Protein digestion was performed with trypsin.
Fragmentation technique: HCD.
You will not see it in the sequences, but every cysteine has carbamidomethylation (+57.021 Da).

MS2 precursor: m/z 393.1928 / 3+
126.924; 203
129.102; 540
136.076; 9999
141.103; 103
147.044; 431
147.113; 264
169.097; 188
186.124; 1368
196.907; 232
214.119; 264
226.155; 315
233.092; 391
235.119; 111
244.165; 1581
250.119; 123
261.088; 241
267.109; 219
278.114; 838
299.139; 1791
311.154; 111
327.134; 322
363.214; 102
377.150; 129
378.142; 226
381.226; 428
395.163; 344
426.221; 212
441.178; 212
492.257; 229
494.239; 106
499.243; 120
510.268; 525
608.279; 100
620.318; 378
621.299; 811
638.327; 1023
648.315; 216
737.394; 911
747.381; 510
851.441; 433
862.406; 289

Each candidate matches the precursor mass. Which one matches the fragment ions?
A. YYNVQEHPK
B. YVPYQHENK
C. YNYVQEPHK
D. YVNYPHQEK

Select A (YYNVQEHPK).

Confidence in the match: almost certain
Marked peaks: y1 (147.11), y2 (244.17), y3 (381.23), y4 (510.27), y5 (638.33), y6 (737.39), y7 (851.44), y7^2 (426.22), b2 (327.13), b3 (441.18), y1-H2O (129.10), y2-H2O (226.16), y3-H2O (363.21), y4-H2O (492.26), y5-H2O (620.32), y5-NH3 (621.30), y5-NH3^2 (311.15), y8-NH3^2 (499.24), a2 (299.14), internal NV-CO (186.12), internal NV (214.12), internal HP (235.12), internal YN-CO (250.12), internal EH (267.11), internal YN (278.11), internal VQEH (494.24), immonium Y (136.08)